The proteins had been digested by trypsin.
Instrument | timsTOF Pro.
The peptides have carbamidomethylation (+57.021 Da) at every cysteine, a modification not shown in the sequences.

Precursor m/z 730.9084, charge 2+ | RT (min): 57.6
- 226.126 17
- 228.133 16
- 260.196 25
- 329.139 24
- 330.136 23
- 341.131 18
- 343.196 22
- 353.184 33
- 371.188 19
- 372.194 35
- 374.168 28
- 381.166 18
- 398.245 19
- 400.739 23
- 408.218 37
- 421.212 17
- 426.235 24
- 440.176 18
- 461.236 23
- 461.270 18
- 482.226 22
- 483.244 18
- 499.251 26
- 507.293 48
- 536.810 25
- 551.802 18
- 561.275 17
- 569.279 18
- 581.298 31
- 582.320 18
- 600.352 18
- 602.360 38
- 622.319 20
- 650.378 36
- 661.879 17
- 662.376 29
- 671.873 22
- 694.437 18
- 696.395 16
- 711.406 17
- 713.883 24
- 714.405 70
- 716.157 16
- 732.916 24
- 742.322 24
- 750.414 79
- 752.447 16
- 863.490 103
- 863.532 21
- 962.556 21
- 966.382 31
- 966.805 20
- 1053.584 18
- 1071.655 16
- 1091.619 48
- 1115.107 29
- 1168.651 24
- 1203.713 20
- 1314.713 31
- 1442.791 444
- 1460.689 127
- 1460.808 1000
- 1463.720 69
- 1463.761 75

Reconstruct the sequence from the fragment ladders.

The precursor appears at m/z 730.9084 with charge 2+; its neutral mass is 1459.802 Da.

y series, C-terminal end first, starting from the mass of water plus a proton (19.018):
y(n) 408.218: +389.200 = residues left unassigned
y(n) 507.293: +99.075 = V
y(n) 622.319: +115.026 = D
y(n) 750.414: +128.095 = K
y(n) 863.490: +113.076 = L/I
y(n) 962.556: +99.066 = V
y(n) 1203.713: +241.157 = a gap that fits L/I + Q (order open)
Final y -> MH+: 257.10 = a gap that fits A + W, or C(+57.02) + P, or E + Q (order open)

From the N-terminus, the b series, with one proton (1.007) as its origin:
b(n) 371.188: +370.181 = residues left unassigned
b(n) 499.251: +128.063 = Q
b(n) 711.406: +212.155 = a gap that fits L/I + V (order open)
b(n) 1053.584: +342.178 = a gap that fits R + W (order open)
b(n) 1314.713: +261.129 = a gap that fits F + N (order open)
Spacing between the final b ion and MH+ minus water: 128.09 = K

b 371.188 plus y 1203.713 differs from the neutral mass plus two protons by 113.08 = L/I

Together the steps give [gap 257.10]LQVLKDV[gap 261.129]K, with each open stretch written as its mass. Each L may be isoleucine.

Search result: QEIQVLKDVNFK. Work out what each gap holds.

257.10: QE, 257.101 by calculation
261.129: NF, 261.111 by calculation
Peptide mass: 1459.803 Da (calculated).

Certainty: 0.99
Annotated peaks: 1460.81 -> p | 863.49 -> y7 | 750.41 -> y6 | 507.29 -> y4 | 602.36 -> y10^2 | 408.22 -> y3 | 353.18 -> b3-H2O | 1314.71 -> b11 | 581.30 -> b5-NH3 | 499.25 -> b4 | 536.81 -> y9-H2O^2 | 343.20 -> a3 | 482.23 -> b4-NH3 | 962.56 -> y8 | 622.32 -> y5 | 1203.71 -> y10 | 371.19 -> b3 | 1053.58 -> b9 | 711.41 -> b6